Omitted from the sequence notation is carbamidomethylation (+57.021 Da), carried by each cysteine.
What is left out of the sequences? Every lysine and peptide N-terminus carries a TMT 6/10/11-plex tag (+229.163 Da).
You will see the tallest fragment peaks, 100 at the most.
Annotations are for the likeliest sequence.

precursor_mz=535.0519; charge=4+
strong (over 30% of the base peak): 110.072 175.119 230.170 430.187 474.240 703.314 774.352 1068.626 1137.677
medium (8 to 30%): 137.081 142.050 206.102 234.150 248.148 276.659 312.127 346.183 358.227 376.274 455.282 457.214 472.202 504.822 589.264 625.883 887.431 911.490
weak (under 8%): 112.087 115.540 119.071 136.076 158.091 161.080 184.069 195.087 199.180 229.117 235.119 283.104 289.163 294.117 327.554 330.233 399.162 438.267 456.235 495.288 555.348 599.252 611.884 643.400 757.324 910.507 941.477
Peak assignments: 1137.68: b6, 230.17: whole tag, 474.24: y4, 774.35: y7, 175.12: y1, 703.31: y6, 110.07: imm(H), 346.18: y3, 457.21: y4-NH3, 358.23: b1, 625.88: b7++, 589.26: y5, 887.43: y8, 276.66: b3++, 455.28: b4++, 248.15: b2++, 504.82: b5++, 112.09: imm(R-NH3), 495.29: b2, 330.23: a1, 158.09: y1-NH3, 456.24: y4-H2O, 643.40: internal GKVE, 757.32: y7-NH3, 289.16: y2, 195.09: internal HG, 229.12: internal VE
Assignment: QHGKVEIIANDQGNR
Est. probability: 99%
Chemical formula: C85[13C]8H155N27[15N]2O28 | Monoisotopic mass: 2136.1805 Da | Precursor mass error: -1.0 ppm | Explained intensity: 69% | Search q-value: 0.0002 | Termini: one end was not made by the enzyme

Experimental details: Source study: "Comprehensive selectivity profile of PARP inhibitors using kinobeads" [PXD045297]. The biological material was derived from Homo sapiens. Experimental condition: material: lysate mix of HEK293, K-562, HepG2 cells and placenta; method: kinobeads pull-down, TMT labelled. Enzymatic digestion was performed using trypsin.